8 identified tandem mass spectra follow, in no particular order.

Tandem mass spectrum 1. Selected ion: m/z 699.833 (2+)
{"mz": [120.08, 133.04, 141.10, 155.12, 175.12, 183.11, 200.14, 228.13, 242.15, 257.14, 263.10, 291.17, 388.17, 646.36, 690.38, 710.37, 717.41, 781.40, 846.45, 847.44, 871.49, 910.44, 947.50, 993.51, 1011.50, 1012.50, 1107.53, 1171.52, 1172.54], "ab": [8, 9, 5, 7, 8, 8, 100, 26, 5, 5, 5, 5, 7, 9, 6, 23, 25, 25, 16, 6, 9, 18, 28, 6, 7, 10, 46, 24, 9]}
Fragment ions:
120.08,F immonium
133.04,C(cam) immonium
175.12,y1
200.14,a2
228.13,b2
388.17,b3
646.36,y6-CH4SO
710.37,y6
717.41,y7-CH4SO
781.40,y7
846.45,y8-CH4SO
910.44,y8
947.50,y9-CH4SO
1011.50,y9
1107.53,y10-CH4SO
1171.52,y10
Ranking:
1. NIC(+57.02)TEAGM(+15.99)FAIR: 0.99
Share of listed intensity explained: 82% | Cleavages seen: 6 of 11

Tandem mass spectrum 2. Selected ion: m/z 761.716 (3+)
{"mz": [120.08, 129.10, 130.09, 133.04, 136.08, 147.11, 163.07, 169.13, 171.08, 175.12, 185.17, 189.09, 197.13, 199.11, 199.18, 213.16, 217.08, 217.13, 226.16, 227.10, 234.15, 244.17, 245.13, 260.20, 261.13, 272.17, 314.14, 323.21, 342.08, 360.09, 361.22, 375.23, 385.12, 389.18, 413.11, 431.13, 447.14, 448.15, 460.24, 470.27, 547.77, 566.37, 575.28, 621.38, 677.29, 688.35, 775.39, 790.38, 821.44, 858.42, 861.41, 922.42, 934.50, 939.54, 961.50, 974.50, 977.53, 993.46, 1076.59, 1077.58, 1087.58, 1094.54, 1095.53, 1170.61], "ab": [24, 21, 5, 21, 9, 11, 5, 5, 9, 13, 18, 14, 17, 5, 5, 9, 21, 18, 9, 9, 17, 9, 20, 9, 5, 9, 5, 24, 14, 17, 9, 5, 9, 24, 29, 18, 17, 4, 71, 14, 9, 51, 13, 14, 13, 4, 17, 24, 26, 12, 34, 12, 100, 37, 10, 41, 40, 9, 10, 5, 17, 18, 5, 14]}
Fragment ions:
120.08,F immonium
129.10,y1-H2O
130.09,y1-NH3
147.11,y1
169.13,a2
197.13,b2
234.15,y2
460.24,y4
575.28,y5
688.35,y6
775.39,y7
922.42,y8
993.46,y9
Ranking:
1. VPFLDKDFINTAM(+15.99)SLDPESK: 0.90
Share of listed intensity explained: 20% | Cleavages seen: 9 of 19

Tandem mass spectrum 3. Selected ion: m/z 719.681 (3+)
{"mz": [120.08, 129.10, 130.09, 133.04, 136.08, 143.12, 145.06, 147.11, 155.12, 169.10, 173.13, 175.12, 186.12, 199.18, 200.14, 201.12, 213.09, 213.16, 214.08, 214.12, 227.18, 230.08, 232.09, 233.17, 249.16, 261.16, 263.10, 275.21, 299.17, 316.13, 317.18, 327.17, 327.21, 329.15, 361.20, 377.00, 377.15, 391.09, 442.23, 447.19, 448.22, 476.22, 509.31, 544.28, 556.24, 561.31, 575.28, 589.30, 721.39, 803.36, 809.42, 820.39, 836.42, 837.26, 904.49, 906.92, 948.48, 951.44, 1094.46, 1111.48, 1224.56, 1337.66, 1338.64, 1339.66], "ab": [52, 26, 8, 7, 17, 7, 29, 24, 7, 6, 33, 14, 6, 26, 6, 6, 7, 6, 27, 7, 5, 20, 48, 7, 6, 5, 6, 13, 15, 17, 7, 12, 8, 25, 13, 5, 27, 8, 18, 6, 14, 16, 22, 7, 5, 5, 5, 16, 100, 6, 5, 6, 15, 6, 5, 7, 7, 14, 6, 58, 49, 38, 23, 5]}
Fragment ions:
120.08,F immonium
129.10,y1-H2O
130.09,y1-NH3
133.04,C(cam) immonium
136.08,Y immonium
145.06,b2
147.11,y1
173.13,internal-SL-CO
186.12,internal-NV-CO
199.18,internal-LI-CO
200.14,internal-AK
201.12,internal-SL
213.09,internal-DP
213.16,internal-VL
214.08,b3-H2O
214.12,internal-NV
227.18,internal-LI
230.08,internal-DN
232.09,b3
233.17,internal-LF-CO
261.16,internal-LF
263.10,internal-FD
275.21,y2
327.17,b4-H2O
327.21,internal-NVL
329.15,internal-DNV
361.20,y6(2+)
377.15,internal-FDN
391.09,internal-C(+57.02)DD
442.23,internal-DNVL
447.19,internal-PDYA
476.22,y8(2+)
509.31,y4
556.24,y9(2+)
575.28,internal-PDYAK
721.39,y6
803.36,b8-NH3
820.39,b8
836.42,y7
906.92,y15(2+)
951.44,y8
1094.46,y9-NH3
1111.48,y9
1224.56,y10
1337.66,y11
Ranking:
1. SGSLFDNVLIC(+57.02)DDPDYAKK: 0.99
Share of listed intensity explained: 83% | Cleavages seen: 12 of 18

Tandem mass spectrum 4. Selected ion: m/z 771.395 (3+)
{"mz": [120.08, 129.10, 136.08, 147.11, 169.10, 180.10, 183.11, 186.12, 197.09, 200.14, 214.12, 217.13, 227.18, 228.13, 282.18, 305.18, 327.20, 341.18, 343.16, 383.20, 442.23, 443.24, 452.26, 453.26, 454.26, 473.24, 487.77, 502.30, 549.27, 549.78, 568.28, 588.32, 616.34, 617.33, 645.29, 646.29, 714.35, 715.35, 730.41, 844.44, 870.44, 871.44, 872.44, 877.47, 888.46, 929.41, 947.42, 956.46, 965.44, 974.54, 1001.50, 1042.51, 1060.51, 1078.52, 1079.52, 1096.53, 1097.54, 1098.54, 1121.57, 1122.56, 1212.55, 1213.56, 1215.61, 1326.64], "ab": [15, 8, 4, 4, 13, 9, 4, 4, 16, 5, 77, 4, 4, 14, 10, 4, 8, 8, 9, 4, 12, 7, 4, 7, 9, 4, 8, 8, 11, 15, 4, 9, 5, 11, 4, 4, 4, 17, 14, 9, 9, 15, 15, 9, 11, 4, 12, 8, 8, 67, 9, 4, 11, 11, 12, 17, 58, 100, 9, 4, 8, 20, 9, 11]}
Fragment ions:
120.08,F immonium
129.10,a2
136.08,Y immonium
147.11,y1
343.16,internal-LDN
473.24,internal-PFLD
487.77,y8(2+)
502.30,y4
617.33,y5
730.41,y6
877.47,y7
947.42,b11-H2O
965.44,b11
974.54,y8
1060.51,b12-H2O
1078.52,b12
1079.52,b12 isotope
1098.54,y21-NH3(2+)
1121.57,y9
Ranking:
1. VGYGAQGSGSTLIM(+15.99)PFLDNQLK: 0.90
Share of listed intensity explained: 39% | Cleavages seen: 9 of 21 | Source protein: Proteasome subunit beta type-1 (PBF1, P42742) | Location: 139-160

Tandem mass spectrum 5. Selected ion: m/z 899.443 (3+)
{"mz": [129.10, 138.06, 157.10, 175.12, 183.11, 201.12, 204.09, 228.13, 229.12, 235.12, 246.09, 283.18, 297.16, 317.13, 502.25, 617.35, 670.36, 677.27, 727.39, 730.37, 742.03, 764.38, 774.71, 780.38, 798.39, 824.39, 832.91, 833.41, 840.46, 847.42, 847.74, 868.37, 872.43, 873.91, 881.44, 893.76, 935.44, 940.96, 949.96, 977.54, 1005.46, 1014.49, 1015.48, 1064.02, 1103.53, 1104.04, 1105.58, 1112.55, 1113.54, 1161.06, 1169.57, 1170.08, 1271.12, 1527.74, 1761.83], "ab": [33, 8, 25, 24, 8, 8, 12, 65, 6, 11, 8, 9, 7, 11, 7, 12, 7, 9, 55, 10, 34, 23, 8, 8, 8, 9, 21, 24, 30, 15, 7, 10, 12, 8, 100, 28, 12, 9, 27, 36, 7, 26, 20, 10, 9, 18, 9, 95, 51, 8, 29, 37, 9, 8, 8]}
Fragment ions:
129.10,a2
157.10,b2
175.12,y1
183.11,internal-TV-H2O
201.12,internal-TV
228.13,b3
229.12,internal-VE
235.12,internal-HP
246.09,internal-MN
317.13,internal-AMN
670.36,y6
727.39,y7
764.38,y15(2+)
780.38,b8-H2O
798.39,b8
824.39,y16-NH3(2+)
832.91,y16(2+)
833.41,y16(2+) isotope
840.46,y8
872.43,y17-H2O(2+)
881.44,y17(2+)
893.76,prec-NH3(3+)
935.44,b9
940.96,y18-H2O(2+)
949.96,y18(2+)
977.54,y9
1005.46,b20-NH3(2+)
1014.49,y19(2+)
1015.48,b10-NH3
1064.02,y20(2+)
1103.53,y21-H2O(2+)
1104.04,y21-NH3(2+)
1105.58,y10
1112.55,y21(2+)
1161.06,y22-NH3(2+)
1169.57,b11
1527.74,y15
1761.83,y17
Ranking:
1. GVAMNPVEHPHGGGNHQHIGHASTVR: 0.99
Share of listed intensity explained: 77% | Cleavages seen: 15 of 25

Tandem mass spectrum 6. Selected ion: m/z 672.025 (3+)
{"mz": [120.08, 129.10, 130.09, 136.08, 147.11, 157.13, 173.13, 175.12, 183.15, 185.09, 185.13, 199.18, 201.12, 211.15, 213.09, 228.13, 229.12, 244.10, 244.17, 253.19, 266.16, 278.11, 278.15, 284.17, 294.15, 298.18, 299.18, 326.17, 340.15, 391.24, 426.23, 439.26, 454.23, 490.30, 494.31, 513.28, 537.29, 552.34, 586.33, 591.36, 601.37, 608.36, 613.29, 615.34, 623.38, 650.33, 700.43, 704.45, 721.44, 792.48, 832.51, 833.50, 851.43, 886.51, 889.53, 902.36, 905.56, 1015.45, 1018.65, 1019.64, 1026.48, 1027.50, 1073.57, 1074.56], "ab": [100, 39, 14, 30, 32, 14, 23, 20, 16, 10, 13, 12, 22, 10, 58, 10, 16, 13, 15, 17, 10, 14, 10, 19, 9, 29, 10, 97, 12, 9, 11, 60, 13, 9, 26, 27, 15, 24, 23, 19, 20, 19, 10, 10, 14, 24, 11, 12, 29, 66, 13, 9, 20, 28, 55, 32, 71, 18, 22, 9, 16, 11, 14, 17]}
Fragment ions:
129.10,y1-H2O
130.09,y1-NH3
147.11,y1
244.10,b3
278.15,y2
391.24,y3
454.23,b5
591.36,y5
704.45,y6
832.51,y8
889.53,y9
1026.48,b11
Ranking:
1. AGDPITADDLGVGGALTVLMK: 0.90
Share of listed intensity explained: 17% | Cleavages seen: 10 of 20

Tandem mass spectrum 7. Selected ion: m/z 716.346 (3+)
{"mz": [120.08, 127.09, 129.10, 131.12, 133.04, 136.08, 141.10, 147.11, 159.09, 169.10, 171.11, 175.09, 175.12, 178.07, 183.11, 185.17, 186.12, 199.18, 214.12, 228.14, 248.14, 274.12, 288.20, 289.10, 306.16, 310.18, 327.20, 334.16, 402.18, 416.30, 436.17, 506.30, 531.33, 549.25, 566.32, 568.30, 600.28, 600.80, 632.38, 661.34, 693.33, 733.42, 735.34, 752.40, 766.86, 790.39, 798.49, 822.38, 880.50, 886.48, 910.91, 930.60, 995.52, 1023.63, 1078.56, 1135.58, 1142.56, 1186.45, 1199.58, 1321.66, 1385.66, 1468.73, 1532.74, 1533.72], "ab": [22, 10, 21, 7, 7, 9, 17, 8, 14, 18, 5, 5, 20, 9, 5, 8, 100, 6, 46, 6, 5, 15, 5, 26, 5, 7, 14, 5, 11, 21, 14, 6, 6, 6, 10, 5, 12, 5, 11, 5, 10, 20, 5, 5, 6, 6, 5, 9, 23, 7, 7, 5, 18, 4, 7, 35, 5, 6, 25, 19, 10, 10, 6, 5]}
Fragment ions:
120.08,F immonium
133.04,C(cam) immonium
159.09,W immonium
175.12,y1
186.12,a2
214.12,b2
274.12,internal-LC(+57.02)
288.20,y2
289.10,internal-C(+57.02)Q
306.16,internal-FW-CO
310.18,b3-NH3
327.20,b3
334.16,internal-FW
402.18,internal-LC(+57.02)Q
416.30,y3
436.17,internal-C(+57.02)QF
531.33,y4
549.25,internal-LC(+57.02)QF
632.38,y5
661.34,y11-CH4SO(2+)
693.33,y11(2+)
733.42,y6
766.86,y12(2+)
822.38,y13-NH3(2+)
880.50,y7
910.91,y14(2+)
995.52,y8
1078.56,y9-CH4SO
1135.58,y10-CH4SO
1142.56,y9
1199.58,y10
1321.66,y11-CH4SO
1385.66,y11
1468.73,y12-CH4SO
1532.74,y12
Ranking:
1. NVLC(+57.02)QFWGM(+15.99)DFTTDKLR: 0.99
Share of listed intensity explained: 72% | Cleavages seen: 14 of 16 | Source protein: Small ribosomal subunit protein eS1z (RPS3AA, Q9CAV0) | Location: 95-111

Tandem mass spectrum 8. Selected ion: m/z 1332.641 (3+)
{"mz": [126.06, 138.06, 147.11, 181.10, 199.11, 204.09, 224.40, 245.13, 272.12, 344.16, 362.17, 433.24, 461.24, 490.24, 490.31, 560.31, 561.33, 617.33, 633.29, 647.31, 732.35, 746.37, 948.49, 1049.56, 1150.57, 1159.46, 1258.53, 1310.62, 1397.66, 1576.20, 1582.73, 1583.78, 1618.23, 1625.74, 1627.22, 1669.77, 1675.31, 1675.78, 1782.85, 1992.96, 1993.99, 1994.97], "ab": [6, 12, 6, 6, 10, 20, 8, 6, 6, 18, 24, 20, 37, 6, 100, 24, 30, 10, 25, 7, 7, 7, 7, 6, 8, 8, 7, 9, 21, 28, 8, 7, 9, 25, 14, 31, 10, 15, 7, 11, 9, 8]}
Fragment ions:
147.11,y1
181.10,internal-PT-H2O
199.11,internal-PT
245.13,internal-PF
344.16,internal-PTY-H2O
362.17,internal-PTY
461.24,internal-PTYV
490.31,y4
560.31,internal-PTYVV
561.33,y5
617.33,internal-PTYVVG
647.31,b6
746.37,b7
948.49,y8
1049.56,y9
1150.57,y10
1310.62,y11
1397.66,y12
1576.20,y29(2+)
1582.73,y14
1625.74,y30(2+)
1669.77,y15
1675.31,y31(2+)
1782.85,y16
1992.96,y18
Ranking:
1. GDIPTYVVGVNADAYSHDEPIISNASC(+57.02)TTNC(+57.02)LAPFVK: 0.90
Share of listed intensity explained: 71% | Cleavages seen: 15 of 36

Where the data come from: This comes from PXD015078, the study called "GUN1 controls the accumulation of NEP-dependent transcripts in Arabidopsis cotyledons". The sample under study is from Arabidopsis thaliana. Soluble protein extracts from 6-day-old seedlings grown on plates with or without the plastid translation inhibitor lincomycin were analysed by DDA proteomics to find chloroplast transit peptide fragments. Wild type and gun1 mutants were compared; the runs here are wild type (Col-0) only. Proteins were proteolysed with trypsin. Measurements were performed with Q Exactive as the instrument.